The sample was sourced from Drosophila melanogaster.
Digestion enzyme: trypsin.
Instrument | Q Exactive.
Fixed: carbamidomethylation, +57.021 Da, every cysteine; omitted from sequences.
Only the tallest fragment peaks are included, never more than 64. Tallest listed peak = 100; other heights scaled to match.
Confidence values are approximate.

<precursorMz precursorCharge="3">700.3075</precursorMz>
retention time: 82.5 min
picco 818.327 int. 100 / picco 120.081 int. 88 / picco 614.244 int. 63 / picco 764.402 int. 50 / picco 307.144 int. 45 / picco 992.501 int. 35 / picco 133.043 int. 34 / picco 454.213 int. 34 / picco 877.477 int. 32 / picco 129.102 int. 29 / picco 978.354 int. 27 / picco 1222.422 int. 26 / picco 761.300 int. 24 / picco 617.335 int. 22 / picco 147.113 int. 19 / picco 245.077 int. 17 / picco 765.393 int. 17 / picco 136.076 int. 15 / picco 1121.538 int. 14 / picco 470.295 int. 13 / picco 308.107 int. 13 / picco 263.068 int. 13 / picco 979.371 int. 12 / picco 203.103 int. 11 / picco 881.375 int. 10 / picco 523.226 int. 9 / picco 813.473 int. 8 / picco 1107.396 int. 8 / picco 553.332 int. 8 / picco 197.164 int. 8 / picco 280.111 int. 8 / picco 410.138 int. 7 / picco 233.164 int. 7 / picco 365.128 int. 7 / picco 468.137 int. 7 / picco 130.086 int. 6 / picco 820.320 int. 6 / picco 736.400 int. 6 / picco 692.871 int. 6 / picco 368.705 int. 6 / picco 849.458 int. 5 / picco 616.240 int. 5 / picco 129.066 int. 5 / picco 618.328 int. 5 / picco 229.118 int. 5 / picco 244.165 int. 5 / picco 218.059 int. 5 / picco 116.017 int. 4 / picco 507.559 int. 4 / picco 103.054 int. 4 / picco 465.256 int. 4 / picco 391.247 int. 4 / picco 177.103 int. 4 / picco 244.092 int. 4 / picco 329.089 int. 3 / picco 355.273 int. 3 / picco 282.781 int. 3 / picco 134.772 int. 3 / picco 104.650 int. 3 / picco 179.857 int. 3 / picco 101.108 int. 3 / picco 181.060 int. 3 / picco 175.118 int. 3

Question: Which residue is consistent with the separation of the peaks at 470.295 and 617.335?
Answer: The gap amounts to 147.040; the matching residue is methionine (M) with oxidation at residue mass 147.035.

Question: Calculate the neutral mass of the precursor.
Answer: Computed: 2097.901 Da. Method: (m/z − 1.00728) × 3.

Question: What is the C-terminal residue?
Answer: That is lysine (K).

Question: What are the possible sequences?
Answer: KILDM[Oxidation]FIDECGFCFCK (0.99)

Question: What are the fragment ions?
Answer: 101.108 a1 | 120.081 Imm-F | 129.102 y1-H2O | 130.086 y1-NH3 | 133.043 Imm-C(cam) | 147.113 y1 | 218.059 internal-CG | 229.118 internal-LD | 245.077 internal-DE | 263.068 internal-DM[Oxidation] | 280.111 internal-FC-CO | 307.144 y2 | 308.107 internal-FC | 355.273 b3 | 365.128 internal-CGF | 410.138 internal-DM[Oxidation]F | 454.213 y3 | 468.137 internal-CFC | 470.295 b4 | 553.332 b5-CH4SO | 614.244 y4 | 617.335 b5 | 736.400 a6 | 761.300 y5 | 764.402 b6 | 818.327 y6 | 877.477 b7 | 978.354 y7 | 992.501 b8 | 1107.396 y8 | 1121.538 b9 | 1222.422 y9

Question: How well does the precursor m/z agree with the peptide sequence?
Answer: Compared with the calculated m/z (700.3083), the error amounts to -1.2 ppm.

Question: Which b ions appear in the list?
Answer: b3, b4, b5, b6, b7, b8 and b9.